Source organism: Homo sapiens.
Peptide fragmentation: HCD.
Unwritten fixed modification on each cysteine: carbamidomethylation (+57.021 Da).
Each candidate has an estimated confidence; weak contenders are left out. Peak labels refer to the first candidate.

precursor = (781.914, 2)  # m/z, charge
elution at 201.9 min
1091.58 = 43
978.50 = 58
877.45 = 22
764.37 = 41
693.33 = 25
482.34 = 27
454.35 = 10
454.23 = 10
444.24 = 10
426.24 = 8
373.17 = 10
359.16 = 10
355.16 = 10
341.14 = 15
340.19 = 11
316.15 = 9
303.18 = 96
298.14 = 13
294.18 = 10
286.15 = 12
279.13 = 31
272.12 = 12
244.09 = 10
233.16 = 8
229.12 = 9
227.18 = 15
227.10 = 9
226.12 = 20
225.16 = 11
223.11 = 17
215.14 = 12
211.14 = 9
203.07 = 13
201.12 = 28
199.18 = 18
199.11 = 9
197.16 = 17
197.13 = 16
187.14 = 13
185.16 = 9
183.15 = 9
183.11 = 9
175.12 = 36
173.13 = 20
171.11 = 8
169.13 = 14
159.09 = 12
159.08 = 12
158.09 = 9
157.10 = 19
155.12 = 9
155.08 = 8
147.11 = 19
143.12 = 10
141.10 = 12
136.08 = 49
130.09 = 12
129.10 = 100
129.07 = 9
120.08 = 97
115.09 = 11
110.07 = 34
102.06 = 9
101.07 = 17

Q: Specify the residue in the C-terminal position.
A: R (arginine).

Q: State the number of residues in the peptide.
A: Residue count: 14.

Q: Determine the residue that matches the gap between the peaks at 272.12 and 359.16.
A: The two peaks differ by 87.04; this matches serine (S), residue mass 87.03.

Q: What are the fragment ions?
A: y1+ +R at 175.12, y2+ +Q at 303.18, y5+ +FQD at 693.33, y6+ +A at 764.37, y7+ +L at 877.45, y8+ +T at 978.50, y9+ +I at 1091.58, b2+ +GV at 157.10, b3+ +D at 272.12, b4+ +S at 359.16, y1-NH3+ at 158.09, y2-NH3+ at 286.15, b4-H2O+ at 341.14, b5-H2O+ at 454.23, a2+ at 129.10, int. SL-CO at 173.13, int. SL-H2O at 183.11, int. IT-CO at 187.14, int. IT-H2O at 197.13, int. LI-CO at 199.18, int. SL at 201.12, int. DS at 203.07, int. IT at 215.14, int. LI at 227.18, int. QD at 244.09, int. DSL-H2O at 298.14, int. DSL at 316.15, immonium Q at 101.07, immonium F at 120.08

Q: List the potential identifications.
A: {"GVDSLITLAFQDQR": 0.99}

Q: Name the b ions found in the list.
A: b2, b3 and b4.

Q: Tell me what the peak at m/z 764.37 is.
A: Peak at m/z 764.37, assigned y6+: the last 6 residues (AFQDQR), charge 1+.

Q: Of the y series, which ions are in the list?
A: y1, y2, y5, y6, y7, y8 and y9.